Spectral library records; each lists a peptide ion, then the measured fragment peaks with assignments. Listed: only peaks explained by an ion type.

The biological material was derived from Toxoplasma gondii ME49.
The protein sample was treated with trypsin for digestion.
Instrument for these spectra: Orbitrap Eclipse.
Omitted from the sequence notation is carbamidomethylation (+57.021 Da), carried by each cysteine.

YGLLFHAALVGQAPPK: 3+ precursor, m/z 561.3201
	110.071 | 224 (imm. H)
	120.080 | 239 (imm. F)
	129.102 | 86 (y1-H2O+)
	136.075 | 1000 (imm. Y)
	147.112 | 59 (y1+)
	193.097 | 72 (a2+)
	221.092 | 180 (b2+)
	244.166 | 155 (y2+)
	284.198 | 62 (internal GLL)
	285.135 | 69 (internal FH)
	323.207 | 71 (y3-H2O+)
	334.176 | 87 (b3+)
	341.219 | 849 (y3+)
	356.172 | 53 (internal FHA)
	398.221 | 57 (internal LFH)
	412.256 | 129 (y4+)
	540.309 | 114 (y5+)
	544.816 | 200 (y11++)
	597.337 | 401 (y6+)
	618.344 | 287 (y12++)
	674.891 | 68 (y13++)
	696.405 | 246 (y7+)
	731.426 | 109 (y14++)
	759.946 | 354 (y15++)
	809.487 | 132 (y8+)
	873.464 | 198 (b8+)
	880.527 | 280 (y9+)
	951.566 | 337 (y10+)
	986.544 | 134 (b9+)
	1088.628 | 126 (y11+)
	1235.685 | 49 (y12+)
Confidence: confident